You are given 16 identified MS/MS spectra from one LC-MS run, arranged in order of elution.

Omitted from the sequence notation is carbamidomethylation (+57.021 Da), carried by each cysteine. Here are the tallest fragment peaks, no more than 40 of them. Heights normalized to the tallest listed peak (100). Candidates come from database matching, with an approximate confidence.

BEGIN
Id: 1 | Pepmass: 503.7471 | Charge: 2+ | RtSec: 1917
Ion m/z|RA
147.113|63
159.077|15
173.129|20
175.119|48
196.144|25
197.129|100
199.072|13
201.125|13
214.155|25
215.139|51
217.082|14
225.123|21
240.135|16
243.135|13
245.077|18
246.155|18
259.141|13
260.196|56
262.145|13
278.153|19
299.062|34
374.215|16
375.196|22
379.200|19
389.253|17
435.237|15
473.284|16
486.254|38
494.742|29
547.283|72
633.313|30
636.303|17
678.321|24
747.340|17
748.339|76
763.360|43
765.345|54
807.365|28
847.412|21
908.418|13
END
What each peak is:
147.113 y1+ +K
278.153 y2+ +M
379.200 y3+ +T
636.303 y5+ +EQ
765.345 y6+ +E
747.340 y6-H2O+
225.123 b2-NH3+
214.155 a2+
494.742 precursor-H2O++
Peptide candidates:
* QIEEQTMK (prob. 99%)
Modifications: none
Mass error: -0.4 ppm
Organism: Rattus norvegicus

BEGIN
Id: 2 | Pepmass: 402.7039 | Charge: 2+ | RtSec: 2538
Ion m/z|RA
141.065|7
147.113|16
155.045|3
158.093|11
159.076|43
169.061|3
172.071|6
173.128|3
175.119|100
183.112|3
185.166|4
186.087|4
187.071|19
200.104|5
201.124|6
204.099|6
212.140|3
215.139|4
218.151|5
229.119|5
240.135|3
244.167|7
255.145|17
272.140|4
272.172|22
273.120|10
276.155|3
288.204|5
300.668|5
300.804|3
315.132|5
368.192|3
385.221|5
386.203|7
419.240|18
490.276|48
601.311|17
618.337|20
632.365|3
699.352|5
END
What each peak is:
175.119 y1+ +R
272.172 y2+ +P
419.240 y3+ +F
490.276 y4+ +A
618.337 y5+ +Q
187.071 b2+ +DA
315.132 b3+ +Q
158.093 y1-NH3+
255.145 y2-NH3+
601.311 y5-NH3+
169.061 b2-H2O+
159.076 a2+
200.104 internal AQ
Peptide candidates:
* DAQAFPR (prob. 99%)
Modifications: none
Mass error: +0.8 ppm

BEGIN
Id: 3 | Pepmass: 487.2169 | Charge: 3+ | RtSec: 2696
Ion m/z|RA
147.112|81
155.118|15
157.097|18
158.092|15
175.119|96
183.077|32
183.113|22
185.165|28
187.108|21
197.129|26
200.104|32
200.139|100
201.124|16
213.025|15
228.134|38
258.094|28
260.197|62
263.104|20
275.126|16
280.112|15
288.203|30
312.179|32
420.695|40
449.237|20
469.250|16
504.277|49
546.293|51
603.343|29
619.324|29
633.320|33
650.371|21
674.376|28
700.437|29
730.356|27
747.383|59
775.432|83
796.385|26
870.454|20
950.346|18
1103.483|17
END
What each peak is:
175.119 y1+ +R
312.179 y2+ +H
449.237 y3+ +H
546.293 y4+ +P
633.320 y5+ +S
796.385 y6+ +Y
1103.483 y8+ +CF
197.129 b2+ +VP
158.092 y1-NH3+
Peptide candidates:
* VPCCFYSPHHR (prob. 99%)
Modifications: only the fixed ones
Mass error: +0.2 ppm
Organism: Rattus norvegicus

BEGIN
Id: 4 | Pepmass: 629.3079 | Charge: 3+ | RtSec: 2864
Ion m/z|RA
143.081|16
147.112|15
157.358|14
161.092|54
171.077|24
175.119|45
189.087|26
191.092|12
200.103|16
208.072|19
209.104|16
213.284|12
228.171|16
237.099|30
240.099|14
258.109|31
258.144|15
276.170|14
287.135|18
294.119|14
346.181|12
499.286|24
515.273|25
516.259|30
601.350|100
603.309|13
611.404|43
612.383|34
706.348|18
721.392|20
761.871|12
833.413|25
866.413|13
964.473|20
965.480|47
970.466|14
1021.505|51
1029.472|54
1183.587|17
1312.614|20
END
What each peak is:
147.112 y1+ +K
833.413 y7+
970.466 y8+ +H
1183.587 y11+ +GGV
1312.614 y12+ +E
706.348 y13++ +V
189.087 b2+ +TS
258.144 y2-H2O+
761.871 y14-NH3++
171.077 b2-H2O+
258.109 b3-H2O+
603.309 b13-H2O++
161.092 a2+
287.135 internal SAQ
Peptide candidates:
* TSSAQVEGGVHGLHSYEK (prob. 90%)
Modifications: none
Mass error: +2.8 ppm
Organism: Rattus norvegicus

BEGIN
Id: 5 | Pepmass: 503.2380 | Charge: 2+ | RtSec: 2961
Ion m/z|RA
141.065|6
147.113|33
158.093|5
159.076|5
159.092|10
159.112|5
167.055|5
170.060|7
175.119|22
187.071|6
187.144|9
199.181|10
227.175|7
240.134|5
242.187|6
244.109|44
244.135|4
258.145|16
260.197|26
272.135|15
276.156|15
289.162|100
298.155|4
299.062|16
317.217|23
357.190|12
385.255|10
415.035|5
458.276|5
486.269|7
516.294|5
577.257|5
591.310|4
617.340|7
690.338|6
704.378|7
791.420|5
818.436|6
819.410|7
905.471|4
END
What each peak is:
175.119 y1+ +R
385.255 y3+ +PI
516.294 y4+ +M
617.340 y5+ +T
704.378 y6+ +S
819.410 y7+ +D
187.071 b2+ +AD
158.093 y1-NH3+
159.076 a2+
Peptide candidates:
* ADDSTMPIR (prob. 90%)
Modifications: none
Mass error: +1.7 ppm
Organism: Rattus norvegicus

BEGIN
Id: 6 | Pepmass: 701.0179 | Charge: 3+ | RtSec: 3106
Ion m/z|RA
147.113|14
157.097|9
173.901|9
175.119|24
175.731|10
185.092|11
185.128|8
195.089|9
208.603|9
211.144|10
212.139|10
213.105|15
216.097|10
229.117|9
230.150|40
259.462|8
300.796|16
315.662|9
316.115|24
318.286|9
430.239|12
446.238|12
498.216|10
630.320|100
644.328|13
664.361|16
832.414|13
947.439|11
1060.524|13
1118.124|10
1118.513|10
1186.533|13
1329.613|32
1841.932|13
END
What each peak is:
175.119 y1+ +R
446.238 y4+ +PSS
630.320 y6+ +PS
315.662 y6++
832.414 y8+ +TT
947.439 y9+ +D
1060.524 y10+ +L
1329.613 y13+ +PGD
230.150 b2+ +TK
644.328 b6+
212.139 b2-H2O+
157.097 internal PS-CO
185.092 internal PS
229.117 internal DL
316.115 internal EDA
498.216 internal PGDLD
Peptide candidates:
* TKEDAVKPGDLDTTPSPSSR (prob. 90%)
Modifications: none
Mass error: -0.8 ppm

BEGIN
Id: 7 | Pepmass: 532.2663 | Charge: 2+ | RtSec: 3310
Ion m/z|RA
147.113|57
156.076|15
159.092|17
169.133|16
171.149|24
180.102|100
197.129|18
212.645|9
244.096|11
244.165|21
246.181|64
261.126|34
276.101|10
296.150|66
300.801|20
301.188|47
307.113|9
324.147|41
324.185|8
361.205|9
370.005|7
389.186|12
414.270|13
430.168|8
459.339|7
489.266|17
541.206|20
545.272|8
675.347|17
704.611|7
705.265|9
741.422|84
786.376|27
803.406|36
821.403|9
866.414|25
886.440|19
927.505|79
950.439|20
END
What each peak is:
147.113 y1+ +K
246.181 y2+ +V
361.205 y3+ +D
489.266 y4+ +Q
675.347 y5+ +W
803.406 y6+ +Q
950.439 y7+ +M[Oxidation]
261.126 b2+ +IM[Oxidation]
389.186 b3+ +Q
786.376 y6-NH3+
886.440 y7-CH4SO+
197.129 b2-CH4SO+
159.092 Imm-W
Peptide candidates:
* IM[Oxidation]QWQDVK (prob. 99%)
Modifications: oxidation on M2
Mass error: +1.2 ppm

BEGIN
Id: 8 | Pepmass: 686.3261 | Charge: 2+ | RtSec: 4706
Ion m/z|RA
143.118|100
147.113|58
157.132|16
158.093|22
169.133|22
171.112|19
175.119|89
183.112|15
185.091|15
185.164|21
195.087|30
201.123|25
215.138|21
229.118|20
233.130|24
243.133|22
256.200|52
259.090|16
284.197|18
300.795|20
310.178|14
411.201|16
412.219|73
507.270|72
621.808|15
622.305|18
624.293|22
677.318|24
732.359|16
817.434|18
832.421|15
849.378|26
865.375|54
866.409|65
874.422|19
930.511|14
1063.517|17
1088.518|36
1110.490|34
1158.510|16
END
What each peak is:
175.119 y1+ +R
507.270 y4+ +FNA
622.305 y5+ +D
866.409 y7+ +PF
621.808 y10++ +GYR
865.375 b7+
158.093 y1-NH3+
849.378 y7-NH3+
732.359 b6-H2O+
677.318 precursor-H2O++
Peptide candidates:
* EGYRPFDFNAR (prob. 99%)
Modifications: none
Mass error: +0.7 ppm
Organism: Rattus norvegicus

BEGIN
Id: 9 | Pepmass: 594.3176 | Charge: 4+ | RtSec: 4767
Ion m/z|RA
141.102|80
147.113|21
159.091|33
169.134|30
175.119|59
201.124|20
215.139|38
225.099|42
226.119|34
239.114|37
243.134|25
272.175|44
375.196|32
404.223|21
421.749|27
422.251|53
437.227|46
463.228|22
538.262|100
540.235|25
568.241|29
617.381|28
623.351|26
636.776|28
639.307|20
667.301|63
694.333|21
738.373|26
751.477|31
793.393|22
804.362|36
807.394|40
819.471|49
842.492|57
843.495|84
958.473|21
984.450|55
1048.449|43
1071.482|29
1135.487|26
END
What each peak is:
147.113 y1+ +K
623.351 y5+
819.471 y7+ +PV
540.235 b5+
639.307 b6+ +V
738.373 b7+ +V
807.394 b8-H2O+
201.124 a2+
Peptide candidates:
* DISHSVVSPAAVSPAHPVPEHIK (prob. 90%)
Modifications: none
Mass error: -1.2 ppm
Organism: Rattus norvegicus
Likely interfering peptide: LWHTSSVFFHSPM[Oxidation]HEYAER, charge 4, m/z 595.03; its peaks: y1+ 175.119, y3+ 375.196, b3+ 437.227, y4+ 538.262, y5+ 667.301, y6+ 804.362, b8+ 958.473, y8+ 1048.449, y9+ 1135.487

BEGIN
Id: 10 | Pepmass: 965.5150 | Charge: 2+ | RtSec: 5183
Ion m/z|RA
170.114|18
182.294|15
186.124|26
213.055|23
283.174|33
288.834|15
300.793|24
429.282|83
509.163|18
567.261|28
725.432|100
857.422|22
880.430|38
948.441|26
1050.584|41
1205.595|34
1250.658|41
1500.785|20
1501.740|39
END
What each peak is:
429.282 y4+
725.432 y7+ +PAQ
1050.584 y10+ +PLD
1250.658 y12+ +AE
567.261 b5+
880.430 b8+ +LAE
1205.595 b11+ +PLD
1501.740 b14+ +PAQ
186.124 internal GK
283.174 internal PGK
Peptide candidates:
* NPFAHLAEPLDPAQPGKK (prob. 90%)
Modifications: none
Mass error: +2.4 ppm
Organism: Rattus norvegicus

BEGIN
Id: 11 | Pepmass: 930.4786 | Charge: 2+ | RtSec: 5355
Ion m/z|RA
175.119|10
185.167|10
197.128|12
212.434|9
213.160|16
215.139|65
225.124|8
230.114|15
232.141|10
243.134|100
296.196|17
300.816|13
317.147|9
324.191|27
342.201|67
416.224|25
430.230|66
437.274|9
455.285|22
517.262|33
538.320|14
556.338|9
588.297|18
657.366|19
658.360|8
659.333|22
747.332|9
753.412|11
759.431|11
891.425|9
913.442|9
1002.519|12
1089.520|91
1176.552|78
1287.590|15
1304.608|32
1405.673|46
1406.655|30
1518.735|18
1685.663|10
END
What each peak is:
430.230 y4+
517.262 y5+ +S
588.297 y6+ +A
659.333 y7+ +A
891.425 y9+ +TM
1089.520 y11+ +PT
1176.552 y12+ +S
1304.608 y13+ +Q
1405.673 y14+ +T
1518.735 y15+ +L
243.134 b2+ +EI
342.201 b3+ +V
455.285 b4+ +L
556.338 b5+ +T
1287.590 y13-NH3+
225.124 b2-H2O+
324.191 b3-H2O+
437.274 b4-H2O+
538.320 b5-H2O+
753.412 b7-H2O+
215.139 a2+
213.160 internal IV
230.114 internal TQ
317.147 internal TQS
Peptide candidates:
* EIVLTQSPTTMAASPGEK (prob. 99%)
Modifications: none
Mass error: +4.3 ppm

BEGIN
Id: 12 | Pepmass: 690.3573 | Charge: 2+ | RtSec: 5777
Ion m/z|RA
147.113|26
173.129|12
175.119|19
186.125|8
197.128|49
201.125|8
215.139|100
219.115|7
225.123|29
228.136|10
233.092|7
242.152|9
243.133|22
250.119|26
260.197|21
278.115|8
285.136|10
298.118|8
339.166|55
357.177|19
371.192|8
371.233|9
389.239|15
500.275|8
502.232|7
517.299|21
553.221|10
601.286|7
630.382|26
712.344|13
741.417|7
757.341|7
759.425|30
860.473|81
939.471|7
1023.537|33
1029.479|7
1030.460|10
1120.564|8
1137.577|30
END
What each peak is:
147.113 y1+ +K
260.197 y2+ +L
389.239 y3+ +E
517.299 y4+ +Q
630.382 y5+ +L
759.425 y6+ +E
860.473 y7+ +T
1023.537 y8+ +Y
1137.577 y9+ +N
243.133 b2+ +EL
357.177 b3+ +N
371.233 y3-H2O+
500.275 y4-NH3+
741.417 y6-H2O+
225.123 b2-H2O+
339.166 b3-H2O+
502.232 b4-H2O+
215.139 a2+
228.136 internal LN
242.152 internal LQ
250.119 internal NY-CO
278.115 internal NY
371.192 internal ELQ
Peptide candidates:
* ELNYTELQELK (prob. 99%)
Modifications: none
Mass error: +1.5 ppm
Organism: Rattus norvegicus

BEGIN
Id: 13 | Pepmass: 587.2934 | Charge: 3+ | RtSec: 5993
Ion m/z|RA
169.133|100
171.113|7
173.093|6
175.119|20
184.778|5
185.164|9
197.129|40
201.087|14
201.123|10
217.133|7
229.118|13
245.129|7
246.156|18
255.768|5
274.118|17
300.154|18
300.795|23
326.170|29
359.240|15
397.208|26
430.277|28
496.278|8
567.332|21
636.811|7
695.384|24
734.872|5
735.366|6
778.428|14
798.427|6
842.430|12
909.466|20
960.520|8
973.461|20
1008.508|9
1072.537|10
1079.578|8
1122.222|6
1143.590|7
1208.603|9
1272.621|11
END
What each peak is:
175.119 y1+ +R
246.156 y2+ +A
359.240 y3+ +I
430.277 y4+ +A
567.332 y5+ +H
842.430 y7+ +M[Oxidation]Q
973.461 y8+ +M
1072.537 y9+ +V
1272.621 y11+ +EA
636.811 y11++
734.872 y13++ +PV
778.428 y7-CH4SO+
909.466 y8-CH4SO+
1079.578 y10-CH4SO+
274.118 b3-H2O+
300.154 internal VEA
326.170 internal PVE
397.208 internal PVEA
496.278 internal PVEAV
Peptide candidates:
* GSFPVEAVMM[Oxidation]QHAIAR (prob. 95%)
Modifications: oxidation on M10
Mass error: +2.2 ppm
Organism: Rattus norvegicus

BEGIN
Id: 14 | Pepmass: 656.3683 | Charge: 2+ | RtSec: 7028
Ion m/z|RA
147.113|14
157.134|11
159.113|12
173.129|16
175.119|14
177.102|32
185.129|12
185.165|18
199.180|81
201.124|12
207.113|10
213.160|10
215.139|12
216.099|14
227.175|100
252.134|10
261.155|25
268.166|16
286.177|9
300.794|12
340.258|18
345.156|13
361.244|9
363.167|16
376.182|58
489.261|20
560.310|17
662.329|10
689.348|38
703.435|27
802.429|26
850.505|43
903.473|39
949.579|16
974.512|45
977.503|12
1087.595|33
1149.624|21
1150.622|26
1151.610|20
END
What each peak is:
147.113 y1+ +K
361.244 y3+ +TL
703.435 y7+
850.505 y8+ +F
949.579 y9+ +V
363.167 b3+ +FSQ
345.156 b3-H2O+
207.113 a2+
Peptide candidates:
* FSQVFGTLATLK (prob. 90%)
Modifications: none
Mass error: -1.1 ppm
Organism: Rattus norvegicus

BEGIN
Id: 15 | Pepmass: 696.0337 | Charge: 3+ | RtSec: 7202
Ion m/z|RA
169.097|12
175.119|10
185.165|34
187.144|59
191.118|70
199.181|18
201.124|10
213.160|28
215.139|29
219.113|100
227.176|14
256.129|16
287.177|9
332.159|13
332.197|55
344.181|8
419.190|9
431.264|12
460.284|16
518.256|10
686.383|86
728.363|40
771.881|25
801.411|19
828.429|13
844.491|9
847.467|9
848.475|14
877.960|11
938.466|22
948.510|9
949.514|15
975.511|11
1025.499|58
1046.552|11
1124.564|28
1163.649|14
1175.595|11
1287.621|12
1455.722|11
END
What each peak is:
175.119 y1+ +R
460.284 y4+ +ALT
686.383 y6+ +PE
801.411 y7+ +D
938.466 y8+ +H
1025.499 y9+ +S
1124.564 y10+ +V
1287.621 y11+ +Y
1455.722 y13+ +PA
728.363 y13++
771.881 y14++ +S
828.429 y15++ +L
877.960 y16++ +V
219.113 b2+ +AF
332.197 b3+ +I
431.264 b4+ +V
191.118 a2+
169.097 internal PA
185.165 internal IV-CO
201.124 internal LS
213.160 internal IV
256.129 internal SPA
332.159 internal PAY
419.190 internal SPAY
518.256 internal PAYVS
Peptide candidates:
* AFIVLSPAYVSHDPEALTR (prob. 90%)
Modifications: none
Mass error: -4.9 ppm
Likely interfering peptide: TLEAMEAALALEK, charge 2, m/z 695.37; its peaks: b2+ 215.139, b3+ 344.181, y9+ 975.511, y10+ 1046.552, y11+ 1175.595

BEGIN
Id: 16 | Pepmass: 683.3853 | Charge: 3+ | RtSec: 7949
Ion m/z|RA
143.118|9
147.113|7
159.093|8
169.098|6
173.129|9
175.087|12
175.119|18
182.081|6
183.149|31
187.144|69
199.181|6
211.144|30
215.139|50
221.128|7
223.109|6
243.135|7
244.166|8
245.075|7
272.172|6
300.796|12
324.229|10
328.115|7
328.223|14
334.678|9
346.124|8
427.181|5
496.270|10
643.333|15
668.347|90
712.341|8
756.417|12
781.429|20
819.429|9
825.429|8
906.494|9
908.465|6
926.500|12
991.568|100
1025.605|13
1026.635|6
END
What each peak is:
175.119 y1+ +R
668.347 y6+
334.678 y6++
781.429 y7+ +L
991.568 y9+ +PI
215.139 b2+ +TL
328.223 b3+ +L
825.429 b8-H2O+
187.144 a2+
169.098 internal PA
183.149 internal IP-CO
211.144 internal IP
245.075 internal DE
324.229 internal IPI
328.115 internal DET-H2O
346.124 internal DET
Peptide candidates:
* TLLATVDETIPILPASTHR (prob. 90%)
Modifications: none
Mass error: +1.3 ppm
Organism: Rattus norvegicus

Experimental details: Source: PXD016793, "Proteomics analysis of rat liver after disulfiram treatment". Sample species: Rattus norvegicus. Digested with trypsin. Recorded with HCD fragmentation (instrument: Q Exactive).